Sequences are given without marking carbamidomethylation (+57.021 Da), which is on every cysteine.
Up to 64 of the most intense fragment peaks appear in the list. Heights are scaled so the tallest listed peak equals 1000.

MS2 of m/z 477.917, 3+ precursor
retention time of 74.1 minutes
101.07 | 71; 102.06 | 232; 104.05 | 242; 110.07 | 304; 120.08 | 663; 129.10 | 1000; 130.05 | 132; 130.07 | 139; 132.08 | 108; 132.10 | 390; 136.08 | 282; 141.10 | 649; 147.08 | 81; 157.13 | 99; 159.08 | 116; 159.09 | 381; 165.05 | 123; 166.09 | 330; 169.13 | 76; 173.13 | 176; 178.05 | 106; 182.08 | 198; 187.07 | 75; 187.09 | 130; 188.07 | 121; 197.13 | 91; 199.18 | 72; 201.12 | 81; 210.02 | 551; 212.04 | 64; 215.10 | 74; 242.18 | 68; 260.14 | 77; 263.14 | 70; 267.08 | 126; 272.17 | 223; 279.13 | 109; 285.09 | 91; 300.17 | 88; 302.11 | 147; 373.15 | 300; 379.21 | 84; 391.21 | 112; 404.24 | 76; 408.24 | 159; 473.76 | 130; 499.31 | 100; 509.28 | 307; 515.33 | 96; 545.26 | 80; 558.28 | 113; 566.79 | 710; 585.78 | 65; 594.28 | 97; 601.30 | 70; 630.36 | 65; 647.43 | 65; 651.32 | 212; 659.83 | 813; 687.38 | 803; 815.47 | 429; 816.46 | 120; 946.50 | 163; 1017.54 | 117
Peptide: IWDAMKGDRAGVL
Assignment confidence: very strong
PTMs: none
Theoretical neutral mass: 1430.7340 Da
Backbone bonds with an ion: 9 of 12
Precursor neutral mass: 1430.729 Da
Residues the ladder does not order: R9-V12
Annotation:
imm(M) 104.05
y1 132.10
int(DA-CO) 159.08
imm(W) 159.09
int(DA) 187.07
int(MK) 260.14
a2 272.17
b2 300.17
int(WD) 302.11
int(WDA) 373.15
y8^2 408.24
y9^2 473.76
y10^2 509.28
y5 515.33
y11-NH3^2 558.28
y11^2 566.79
y6 630.36
y12-NH3^2 651.32
y12^2 659.83
y7 687.38
y8 815.47
y9 946.50

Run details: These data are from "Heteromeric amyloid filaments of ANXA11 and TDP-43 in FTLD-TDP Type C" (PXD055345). Organism(s): Homo sapiens. Experimental condition: material: prefrontal cortex, sarkosyl-insoluble filament extract; clinical group: FTLD-TDP type C; extract: sarkosyl-insoluble, chymotrypsin digest; fraction: 1. Protein cleavage by chymotrypsin. Acquisition details: instrument Q Exactive Plus, fragmentation HCD.